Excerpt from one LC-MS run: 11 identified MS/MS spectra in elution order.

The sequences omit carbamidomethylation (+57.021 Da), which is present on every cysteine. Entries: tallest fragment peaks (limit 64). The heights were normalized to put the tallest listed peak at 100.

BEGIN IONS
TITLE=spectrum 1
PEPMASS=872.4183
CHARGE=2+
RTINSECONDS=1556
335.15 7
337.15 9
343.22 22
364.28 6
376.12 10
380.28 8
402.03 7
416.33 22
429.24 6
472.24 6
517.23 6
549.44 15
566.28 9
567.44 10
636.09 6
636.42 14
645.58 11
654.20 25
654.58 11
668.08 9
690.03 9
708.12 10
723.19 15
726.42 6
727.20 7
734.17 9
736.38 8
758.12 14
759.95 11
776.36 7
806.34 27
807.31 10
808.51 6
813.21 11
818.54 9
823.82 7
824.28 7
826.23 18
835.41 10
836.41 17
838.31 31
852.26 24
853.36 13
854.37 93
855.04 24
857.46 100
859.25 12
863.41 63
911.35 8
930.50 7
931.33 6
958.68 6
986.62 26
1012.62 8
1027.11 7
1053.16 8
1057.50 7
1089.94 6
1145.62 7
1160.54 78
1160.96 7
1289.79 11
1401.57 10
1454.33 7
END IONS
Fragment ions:
343.22: y3
857.46: y8
429.24: y8(2+)
986.62: y9
1160.54: y11
1289.79: y12
645.58: y12(2+)
759.95: y14(2+)
758.12: b7
1401.57: b13
636.42: y12-H2O(2+)
337.15: b3-NH3
566.28: b5-H2O
654.20: b6-NH3
1057.50: a10
863.41: prec-H2O(2+)
Putative peptide: QPQTESSEPTSTQPVK (highly likely)
Theoretical neutral mass: 1742.8323 Da
Cleavages seen: 6 of 15
Species: Prymnesium parvum
Measured neutral mass: 1742.822 Da

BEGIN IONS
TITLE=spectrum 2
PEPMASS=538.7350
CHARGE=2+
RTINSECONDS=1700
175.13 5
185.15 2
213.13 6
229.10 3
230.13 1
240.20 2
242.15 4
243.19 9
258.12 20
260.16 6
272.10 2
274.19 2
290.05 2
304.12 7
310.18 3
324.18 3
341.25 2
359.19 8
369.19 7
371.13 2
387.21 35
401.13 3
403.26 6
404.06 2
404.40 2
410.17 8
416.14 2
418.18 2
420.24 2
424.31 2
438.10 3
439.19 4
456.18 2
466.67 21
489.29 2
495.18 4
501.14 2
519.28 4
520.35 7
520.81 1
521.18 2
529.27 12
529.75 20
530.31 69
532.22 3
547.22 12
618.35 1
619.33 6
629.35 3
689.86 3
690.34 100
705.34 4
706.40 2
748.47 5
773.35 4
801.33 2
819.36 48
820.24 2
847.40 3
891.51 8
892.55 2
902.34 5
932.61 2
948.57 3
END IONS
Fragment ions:
175.13: y1
304.12: y2
530.31: y4
690.34: y5
819.36: y6
410.17: y6(2+)
466.67: y7(2+)
258.12: b3
387.21: b4
547.22: b5
773.35: b7
902.34: b8
416.14: y3-NH3
369.19: b4-H2O
529.27: b5-H2O
359.19: a4
519.28: a5
529.75: prec-H2O(2+)
820.24: y6 13C
Putative peptide: SGLECPEER (almost certain)
Theoretical neutral mass: 1075.4604 Da
Cleavages seen: 6 of 8
Measured neutral mass: 1075.455 Da

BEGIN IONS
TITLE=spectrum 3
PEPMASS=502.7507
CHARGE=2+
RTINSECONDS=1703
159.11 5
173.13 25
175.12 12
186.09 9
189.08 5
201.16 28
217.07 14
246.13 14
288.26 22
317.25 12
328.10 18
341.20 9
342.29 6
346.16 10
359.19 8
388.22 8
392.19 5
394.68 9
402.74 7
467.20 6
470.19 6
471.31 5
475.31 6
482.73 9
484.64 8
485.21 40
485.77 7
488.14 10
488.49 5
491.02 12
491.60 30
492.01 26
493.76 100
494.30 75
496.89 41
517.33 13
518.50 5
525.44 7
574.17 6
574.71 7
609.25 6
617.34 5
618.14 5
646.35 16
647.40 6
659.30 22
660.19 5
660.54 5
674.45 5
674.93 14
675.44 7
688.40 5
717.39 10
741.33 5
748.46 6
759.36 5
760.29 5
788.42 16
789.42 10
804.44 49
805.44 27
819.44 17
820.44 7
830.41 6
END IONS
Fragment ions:
175.12: y1
246.13: y2
317.25: y3
388.22: y4
517.33: y5
646.35: y6
717.39: y7
804.44: y8
402.74: y8(2+)
201.16: b2
288.26: b3
359.19: b4
488.14: b5
617.34: b6
688.40: b7
759.36: b8
830.41: b9
341.20: b4-H2O
470.19: b5-H2O
741.33: b8-H2O
173.13: a2
493.76: prec-H2O(2+)
518.50: y5 13C
647.40: y6 13C
805.44: y8 13C
Putative peptide: SLSAEEAAAR (almost certain)
Theoretical neutral mass: 1003.4934 Da
Cleavages seen: 8 of 9
Species: Prymnesium parvum
Measured neutral mass: 1003.487 Da

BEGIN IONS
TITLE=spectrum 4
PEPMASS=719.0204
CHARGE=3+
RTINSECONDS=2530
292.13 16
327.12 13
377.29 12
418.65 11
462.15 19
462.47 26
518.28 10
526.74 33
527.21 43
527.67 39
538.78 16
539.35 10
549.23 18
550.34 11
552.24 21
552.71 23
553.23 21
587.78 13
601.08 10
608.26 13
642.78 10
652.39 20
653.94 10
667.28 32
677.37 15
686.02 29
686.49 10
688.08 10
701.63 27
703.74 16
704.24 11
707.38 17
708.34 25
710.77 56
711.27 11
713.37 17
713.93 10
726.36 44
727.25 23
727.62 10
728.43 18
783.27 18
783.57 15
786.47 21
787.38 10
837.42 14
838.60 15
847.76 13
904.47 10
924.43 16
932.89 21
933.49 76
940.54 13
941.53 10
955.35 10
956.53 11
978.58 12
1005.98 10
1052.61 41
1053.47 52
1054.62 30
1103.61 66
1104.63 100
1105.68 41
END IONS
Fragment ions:
377.29: y3
726.36: y6
955.35: y8
1052.61: y9
527.21: y9(2+)
608.26: y10(2+)
847.76: y15(2+)
292.13: b2
786.47: b7
1103.61: b10
552.24: b10(2+)
601.08: b11(2+)
708.34: y6-H2O
837.42: y7-NH3
940.54: b9 or b17(2+)
713.37: prec-H2O(3+)
727.25: y6 13C
787.38: b7 13C
Putative peptide: YQGIRPAPGYPTQPDHTEK (highly likely)
Theoretical neutral mass: 2154.0494 Da
Cleavages seen: 8 of 18
Species: Prymnesium parvum
Measured neutral mass: 2154.039 Da

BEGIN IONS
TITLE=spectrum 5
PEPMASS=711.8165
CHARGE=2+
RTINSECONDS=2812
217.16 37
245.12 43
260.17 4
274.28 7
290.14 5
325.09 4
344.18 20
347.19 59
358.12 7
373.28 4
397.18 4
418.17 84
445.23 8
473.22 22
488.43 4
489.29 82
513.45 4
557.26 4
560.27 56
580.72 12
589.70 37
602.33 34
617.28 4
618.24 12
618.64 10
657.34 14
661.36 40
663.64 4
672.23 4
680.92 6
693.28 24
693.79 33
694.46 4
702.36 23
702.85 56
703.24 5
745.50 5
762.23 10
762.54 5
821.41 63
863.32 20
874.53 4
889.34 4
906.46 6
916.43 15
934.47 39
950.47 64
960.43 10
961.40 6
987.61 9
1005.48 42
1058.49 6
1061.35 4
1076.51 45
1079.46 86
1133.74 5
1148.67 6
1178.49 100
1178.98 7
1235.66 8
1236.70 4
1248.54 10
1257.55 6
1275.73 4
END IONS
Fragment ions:
290.14: y2
347.19: y3
418.17: y4
489.29: y5
560.27: y6
661.36: y7
821.41: y8
950.47: y9
1079.46: y10
1178.49: y11
589.70: y11(2+)
245.12: b2
344.18: b3
473.22: b4
602.33: b5
762.23: b6
863.32: b7
934.47: b8
1005.48: b9
1076.51: b10
1248.54: b12
580.72: y11-H2O(2+)
916.43: b8-H2O
1058.49: b10-H2O
217.16: a2
445.23: a4
906.46: a8
702.85: prec-H2O(2+)
Putative peptide: MIVEECTAAAGDR (almost certain)
Theoretical neutral mass: 1421.6279 Da
Cleavages seen: 11 of 12
Species: Prymnesium parvum
Measured neutral mass: 1421.618 Da

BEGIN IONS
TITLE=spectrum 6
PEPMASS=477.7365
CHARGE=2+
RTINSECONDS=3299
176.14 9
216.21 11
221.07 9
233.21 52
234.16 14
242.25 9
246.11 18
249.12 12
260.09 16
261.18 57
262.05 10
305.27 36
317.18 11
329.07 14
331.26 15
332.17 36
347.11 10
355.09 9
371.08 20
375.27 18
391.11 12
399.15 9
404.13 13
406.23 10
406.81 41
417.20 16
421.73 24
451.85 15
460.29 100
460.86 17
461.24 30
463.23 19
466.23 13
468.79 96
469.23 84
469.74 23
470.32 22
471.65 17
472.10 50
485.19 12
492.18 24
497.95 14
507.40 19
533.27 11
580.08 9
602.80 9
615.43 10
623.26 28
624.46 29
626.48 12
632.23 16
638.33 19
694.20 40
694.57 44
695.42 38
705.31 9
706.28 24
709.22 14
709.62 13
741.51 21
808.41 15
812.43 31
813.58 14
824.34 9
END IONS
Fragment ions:
391.11: y3
492.18: y4
623.26: y5
694.20: y6
261.18: b2
332.17: b3
463.23: b4
824.34: y7-NH3
233.21: a2
468.79: prec-H2O(2+)
Putative peptide: LFAMTESR (almost certain)
Theoretical neutral mass: 953.4641 Da
Cleavages seen: 4 of 7
Species: Prymnesium parvum
Measured neutral mass: 953.458 Da

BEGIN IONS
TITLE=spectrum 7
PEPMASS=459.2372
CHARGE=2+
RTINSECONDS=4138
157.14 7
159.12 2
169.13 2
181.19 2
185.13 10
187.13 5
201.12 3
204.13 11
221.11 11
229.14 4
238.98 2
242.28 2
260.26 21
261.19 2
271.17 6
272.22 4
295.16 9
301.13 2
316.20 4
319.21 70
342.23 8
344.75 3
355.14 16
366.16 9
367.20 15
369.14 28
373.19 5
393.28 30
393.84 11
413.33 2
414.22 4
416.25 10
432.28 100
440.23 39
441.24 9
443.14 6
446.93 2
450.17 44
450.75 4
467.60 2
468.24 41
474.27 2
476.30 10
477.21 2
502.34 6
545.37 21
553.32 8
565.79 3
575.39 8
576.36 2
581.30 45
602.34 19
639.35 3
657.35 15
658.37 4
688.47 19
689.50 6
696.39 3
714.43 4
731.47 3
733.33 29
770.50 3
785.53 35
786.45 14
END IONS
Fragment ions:
204.13: y2
319.21: y3
432.28: y4
545.37: y5
731.47: y6
366.16: y6(2+)
373.19: b3
301.13: y3-H2O
414.22: y4-H2O
770.50: y7-H2O
169.13: b2-H2O
355.14: b3-H2O
468.24: b4-H2O
581.30: b5-H2O
696.39: b6-H2O
450.17: prec-H2O(2+)
Putative peptide: EGWIIDGK (almost certain)
Theoretical neutral mass: 916.4654 Da
Cleavages seen: 5 of 7
Species: Prymnesium parvum
Measured neutral mass: 916.460 Da

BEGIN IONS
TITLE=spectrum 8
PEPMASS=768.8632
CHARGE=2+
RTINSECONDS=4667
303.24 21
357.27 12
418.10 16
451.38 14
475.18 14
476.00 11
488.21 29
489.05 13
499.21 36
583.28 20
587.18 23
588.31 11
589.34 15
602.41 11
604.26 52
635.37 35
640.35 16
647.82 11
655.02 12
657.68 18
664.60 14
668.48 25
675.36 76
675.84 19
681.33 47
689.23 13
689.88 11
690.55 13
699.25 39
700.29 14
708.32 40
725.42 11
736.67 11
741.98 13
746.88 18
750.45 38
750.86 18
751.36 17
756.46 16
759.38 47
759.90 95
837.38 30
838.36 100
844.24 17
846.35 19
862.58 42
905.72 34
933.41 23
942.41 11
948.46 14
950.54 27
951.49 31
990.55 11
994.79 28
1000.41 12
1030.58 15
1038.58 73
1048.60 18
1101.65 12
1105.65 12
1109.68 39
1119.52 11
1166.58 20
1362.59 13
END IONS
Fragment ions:
303.24: y3
418.10: y4
604.26: y6
675.36: y7
838.36: y8
951.49: y9
1038.58: y10
1109.68: y11
675.84: y13(2+)
499.21: b5
699.25: b7
862.58: b8
933.41: b9
1048.60: b10
1119.52: b11
1362.59: b14
587.18: y6-NH3
681.33: b7-H2O
1030.58: b10-H2O
1101.65: b11-H2O
759.90: prec-H2O(2+)
588.31: y6-NH3 13C
700.29: b7 13C
Putative peptide: GEQLASLYADADGAR (almost certain)
Theoretical neutral mass: 1535.7216 Da
Cleavages seen: 11 of 14
Species: Prymnesium parvum
Measured neutral mass: 1535.712 Da

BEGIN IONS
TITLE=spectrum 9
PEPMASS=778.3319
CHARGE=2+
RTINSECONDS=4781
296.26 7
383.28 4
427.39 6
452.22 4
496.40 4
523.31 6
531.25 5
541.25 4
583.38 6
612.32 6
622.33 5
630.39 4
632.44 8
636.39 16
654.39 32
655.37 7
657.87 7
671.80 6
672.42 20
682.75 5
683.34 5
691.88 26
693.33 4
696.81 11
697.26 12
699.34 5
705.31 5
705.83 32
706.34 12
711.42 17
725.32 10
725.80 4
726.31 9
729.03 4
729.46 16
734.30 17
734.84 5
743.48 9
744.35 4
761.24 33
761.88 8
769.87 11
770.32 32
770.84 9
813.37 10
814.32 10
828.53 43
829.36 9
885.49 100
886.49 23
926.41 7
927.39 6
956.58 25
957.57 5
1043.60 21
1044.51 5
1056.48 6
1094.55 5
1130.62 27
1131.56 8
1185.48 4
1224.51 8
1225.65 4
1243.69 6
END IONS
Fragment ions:
813.37: y7
926.41: y8
630.39: b5
743.48: b6
612.32: b5-H2O
725.32: b6-H2O
770.32: prec-NH3(2+)
744.35: b6 13C
Putative peptide: EIEEELDNHNWGA (highly likely)
Theoretical neutral mass: 1554.6587 Da
Cleavages seen: 2 of 12
Species: Prymnesium parvum
Measured neutral mass: 1554.649 Da

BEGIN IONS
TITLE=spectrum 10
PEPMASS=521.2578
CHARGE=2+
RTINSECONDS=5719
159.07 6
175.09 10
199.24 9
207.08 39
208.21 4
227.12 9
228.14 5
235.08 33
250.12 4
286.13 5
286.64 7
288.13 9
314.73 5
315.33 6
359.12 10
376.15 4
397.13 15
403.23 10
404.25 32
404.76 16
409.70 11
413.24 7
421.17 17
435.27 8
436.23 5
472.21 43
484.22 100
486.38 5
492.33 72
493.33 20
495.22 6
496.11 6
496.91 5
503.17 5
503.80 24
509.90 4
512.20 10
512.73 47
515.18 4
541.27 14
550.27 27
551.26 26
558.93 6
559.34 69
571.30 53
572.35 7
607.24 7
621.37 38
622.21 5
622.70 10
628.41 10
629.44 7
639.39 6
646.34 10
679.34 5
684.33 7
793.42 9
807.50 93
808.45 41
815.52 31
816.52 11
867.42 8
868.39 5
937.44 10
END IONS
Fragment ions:
175.09: y1
288.13: y2
435.27: y3
492.33: y4
621.37: y5
807.50: y6
404.25: y6(2+)
235.08: b2
421.17: b3
550.27: b4
607.24: b5
867.42: b7
403.23: b3-H2O
207.08: a2
512.20: prec-H2O(2+)
159.07: W immonium
493.33: y4 13C
622.21: y5 13C
808.45: y6 13C
868.39: b7 13C
Putative peptide: AYWEGFLR (almost certain)
Theoretical neutral mass: 1040.5080 Da
Cleavages seen: 6 of 7
Species: Prymnesium parvum
Measured neutral mass: 1040.501 Da

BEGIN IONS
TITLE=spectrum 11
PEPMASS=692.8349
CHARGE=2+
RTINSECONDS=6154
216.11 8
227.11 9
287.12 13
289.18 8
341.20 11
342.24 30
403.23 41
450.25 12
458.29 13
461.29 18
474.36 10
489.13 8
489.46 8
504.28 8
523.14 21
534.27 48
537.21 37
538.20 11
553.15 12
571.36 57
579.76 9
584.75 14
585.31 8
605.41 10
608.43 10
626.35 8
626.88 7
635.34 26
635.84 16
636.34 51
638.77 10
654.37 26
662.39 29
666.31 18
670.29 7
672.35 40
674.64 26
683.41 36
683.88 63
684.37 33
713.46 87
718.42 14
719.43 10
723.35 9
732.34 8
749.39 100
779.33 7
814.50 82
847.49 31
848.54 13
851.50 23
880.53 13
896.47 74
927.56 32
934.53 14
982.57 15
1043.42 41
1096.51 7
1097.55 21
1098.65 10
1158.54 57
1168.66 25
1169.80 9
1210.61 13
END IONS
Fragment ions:
289.18: y2
403.23: y3
534.27: y4
662.39: y5
749.39: y6
896.47: y7
1043.42: y8
1158.54: y9
579.76: y9(2+)
227.11: b2
342.24: b3
489.46: b4
636.34: b5
723.35: b6
851.50: b7
982.57: b8
1096.51: b9
1210.61: b10
732.34: y6-NH3
461.29: a4
608.43: a5
683.88: prec-H2O(2+)
Putative peptide: LLDFFSQMNNR (almost certain)
Theoretical neutral mass: 1383.6605 Da
Cleavages seen: 9 of 10
Species: Prymnesium parvum
Measured neutral mass: 1383.655 Da

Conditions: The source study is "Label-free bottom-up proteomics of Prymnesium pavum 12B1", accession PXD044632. The sample was sourced from Prymnesium parvum. The sample: strain: 12B1; material: lyophilized cell pellet; extract: tryptic peptides (urea/SDS lysate). Enzymatic digestion was performed using trypsin. Acquired on Orbitrap Fusion with CID. Fragment m/z values are accurate only to about 0.5.